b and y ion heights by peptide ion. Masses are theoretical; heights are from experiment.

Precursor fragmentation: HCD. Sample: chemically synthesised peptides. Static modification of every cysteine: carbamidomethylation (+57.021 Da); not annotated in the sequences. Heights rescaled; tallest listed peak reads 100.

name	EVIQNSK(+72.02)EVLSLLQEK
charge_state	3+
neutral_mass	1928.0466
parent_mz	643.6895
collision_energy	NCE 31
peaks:
peak 147.113 / 18.0 = y1
peak 229.118 / 45.8 = b2
peak 276.155 / 12.3 = y2
peak 342.202 / 17.3 = b3
peak 404.214 / 22.0 = y3
peak 415.753 / 3.0 = y7 2+
peak 470.261 / 14.9 = b4
peak 500.751 / 7.1 = b8 2+
peak 517.298 / 43.9 = y4
peak 550.285 / 4.5 = b9 2+
peak 584.304 / 6.2 = b5
peak 630.382 / 35.1 = y5
peak 671.336 / 15.9 = b6
peak 717.414 / 100.0 = y6
peak 730.404 / 1.6 = y12 2+
peak 827.457 / 0.9 = b14 2+
peak 830.498 / 59.5 = y7
peak 871.452 / 6.4 = b7
peak 900.509 / 1.5 = y15 2+
peak 929.567 / 19.8 = y8
peak 1000.495 / 15.0 = b8
peak 1058.609 / 10.5 = y9
peak 1099.563 / 8.8 = b9
peak 1212.647 / 0.7 = b10
peak 1258.725 / 3.8 = y10
peak 1345.757 / 0.9 = y11
peak 1459.800 / 1.6 = y12
$$$$

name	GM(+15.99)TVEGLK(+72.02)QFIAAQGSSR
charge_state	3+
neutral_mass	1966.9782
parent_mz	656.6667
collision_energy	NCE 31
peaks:
peak 175.119 / 85.9 = y1
peak 205.064 / 20.9 = b2
peak 262.151 / 12.6 = y2
peak 267.635 / 2.2 = y5 2+
peak 306.112 / 38.0 = b3
peak 406.204 / 32.2 = y4
peak 452.726 / 5.6 = b8 2+
peak 532.778 / 2.6 = y10 2+
peak 534.223 / 4.9 = b5
peak 534.263 / 21.7 = y5
peak 590.289 / 3.9 = b10 2+
peak 605.300 / 43.1 = y6
peak 676.337 / 100.0 = y7
peak 689.378 / 6.1 = y12 2+
peak 704.328 / 18.8 = b7
peak 789.421 / 59.0 = y8
peak 882.468 / 1.5 = y16 2+
peak 904.444 / 4.5 = b8
peak 936.490 / 19.2 = y9
peak 1064.548 / 12.2 = y10
peak 1264.664 / 1.6 = y11
peak 1377.749 / 1.1 = y12
$$$$

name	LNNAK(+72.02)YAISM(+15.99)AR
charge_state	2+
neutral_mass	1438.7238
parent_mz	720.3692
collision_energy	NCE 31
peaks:
peak 175.119 / 100.0 = y1
peak 228.134 / 80.0 = b2
peak 246.156 / 11.8 = y2
peak 342.177 / 38.1 = b3
peak 393.191 / 8.8 = y3
peak 413.214 / 26.5 = b4
peak 480.223 / 47.8 = y4
peak 514.266 / 7.6 = y8 2+
peak 593.308 / 36.2 = y5
peak 597.795 / 1.7 = b10 2+
peak 664.345 / 78.6 = y6
peak 776.394 / 10.1 = b6
peak 827.408 / 77.5 = y7
peak 1027.524 / 44.2 = y8
peak 1098.561 / 17.3 = y9
peak 1194.582 / 11.0 = b10
peak 1212.604 / 12.1 = y10
$$$$

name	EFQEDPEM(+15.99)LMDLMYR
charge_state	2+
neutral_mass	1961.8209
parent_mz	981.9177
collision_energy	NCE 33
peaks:
peak 175.119 / 55.6 = y1
peak 277.118 / 24.6 = b2
peak 338.182 / 32.2 = y2
peak 405.177 / 25.9 = b3
peak 469.223 / 28.7 = y3
peak 582.307 / 77.2 = y4
peak 657.798 / 24.4 = y10 2+
peak 697.334 / 51.2 = y5
peak 828.374 / 55.2 = y6
peak 941.458 / 50.1 = y7
peak 1088.494 / 26.3 = y8
peak 1217.536 / 18.3 = y9
peak 1314.589 / 100.0 = y10
peak 1429.616 / 30.2 = y11
peak 1558.659 / 13.0 = y12
$$$$